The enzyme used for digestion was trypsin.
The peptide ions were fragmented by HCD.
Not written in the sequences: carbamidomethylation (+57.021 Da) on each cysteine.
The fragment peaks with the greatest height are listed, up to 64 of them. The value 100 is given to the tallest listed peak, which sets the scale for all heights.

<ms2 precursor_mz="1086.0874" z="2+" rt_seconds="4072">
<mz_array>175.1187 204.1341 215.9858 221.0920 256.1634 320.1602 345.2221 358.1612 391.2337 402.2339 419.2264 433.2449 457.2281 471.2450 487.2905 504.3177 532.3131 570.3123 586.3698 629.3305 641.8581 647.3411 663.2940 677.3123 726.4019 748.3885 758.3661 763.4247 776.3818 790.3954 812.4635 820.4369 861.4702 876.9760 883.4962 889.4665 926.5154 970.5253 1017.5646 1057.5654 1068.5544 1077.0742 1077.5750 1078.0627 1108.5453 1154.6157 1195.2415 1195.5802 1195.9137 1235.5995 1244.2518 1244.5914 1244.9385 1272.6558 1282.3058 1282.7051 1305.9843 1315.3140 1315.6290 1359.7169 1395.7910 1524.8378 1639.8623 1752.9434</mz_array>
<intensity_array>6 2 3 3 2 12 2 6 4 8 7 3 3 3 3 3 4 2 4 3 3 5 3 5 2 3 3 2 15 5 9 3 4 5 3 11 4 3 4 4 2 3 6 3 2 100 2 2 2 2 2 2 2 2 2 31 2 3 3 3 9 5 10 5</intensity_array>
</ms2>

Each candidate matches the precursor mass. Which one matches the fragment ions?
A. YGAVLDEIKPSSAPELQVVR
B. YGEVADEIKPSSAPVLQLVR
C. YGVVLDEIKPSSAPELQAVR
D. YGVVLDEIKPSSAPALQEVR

YGVVLDEIKPSSAPELQAVR (C). The counts of b and y ions that match are 2 for A, 2 for B, 26 for C and 24 for D.

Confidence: confident
Fragment assignments: 175.1187: y1, 345.2221: y3, 586.3698: y5, 812.4635: y7, 883.4962: y8, 970.5253: y9, 1057.5654: y10, 1154.6157: y11, 1282.7051: y12, 641.8581: y12(2+), 1395.7910: y13, 1524.8378: y14, 1639.8623: y15, 820.4369: y15(2+), 1752.9434: y16, 876.9760: y16(2+), 926.5154: y17(2+), 221.0920: b2, 320.1602: b3, 419.2264: b4, 532.3131: b5, 647.3411: b6, 776.3818: b7, 889.4665: b8, 1017.5646: b9, 1359.7169: b13, 629.3305: b6-H2O, 758.3661: b7-H2O, 391.2337: a4, 504.3177: a5, 748.3885: a7, 861.4702: a8, 1077.0742: precursor-H2O(2+), 1077.5750: precursor-NH3(2+), 256.1634: int GVV, 358.1612: int LDE, 457.2281: int VLDE, 471.2450: int LDEI